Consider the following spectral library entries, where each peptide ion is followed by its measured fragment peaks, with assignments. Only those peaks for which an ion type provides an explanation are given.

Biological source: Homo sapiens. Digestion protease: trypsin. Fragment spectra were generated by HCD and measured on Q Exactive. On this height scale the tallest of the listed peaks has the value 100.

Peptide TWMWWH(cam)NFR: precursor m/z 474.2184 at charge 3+
104.054 15 immonium M
110.072 22 immonium H
120.081 48 immonium F
159.092 100 immonium W
175.119 59 y1
260.139 70 a2
288.133 26 b2
315.658 31 y4^2
322.189 7 y2
400.185 27 y5-17^2
408.696 31 y5^2
436.230 27 y3
493.228 7 y6-17^2
501.736 15 y6^2
567.257 35 y7^2
630.313 42 y4
816.394 44 y5
1002.464 13 y6
Conf.: strong

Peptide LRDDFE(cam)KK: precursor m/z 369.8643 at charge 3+
84.082 69 immonium K-17
86.098 42 immonium L/I
88.040 5 immonium D
101.108 3 immonium K
112.088 3 immonium R-17
120.081 100 immonium F
129.103 54 y1-18
129.594 3 y2-17^2
130.087 17 y1-17
147.113 19 y1
250.627 5 b4^2
253.166 13 b2-17
257.197 3 y2-18
258.181 2 y2-17
270.192 6 b2
275.208 8 y2
295.669 2 y4-18^2
304.674 27 y4^2
306.145 4 internal-FE(cam)-28
334.139 4 internal-FE(cam)
362.187 5 y5^2
363.861 3 p-18^3
368.192 2 b3-17
385.219 16 b3
387.161 6 internal-RDD
443.262 6 y3-18
461.272 10 y3
483.220 3 b4-17
489.239 2 y7-17^2
497.750 5 y7^2
500.246 59 b4
608.342 2 y4
647.313 9 b5
833.381 2 b6
Conf.: strong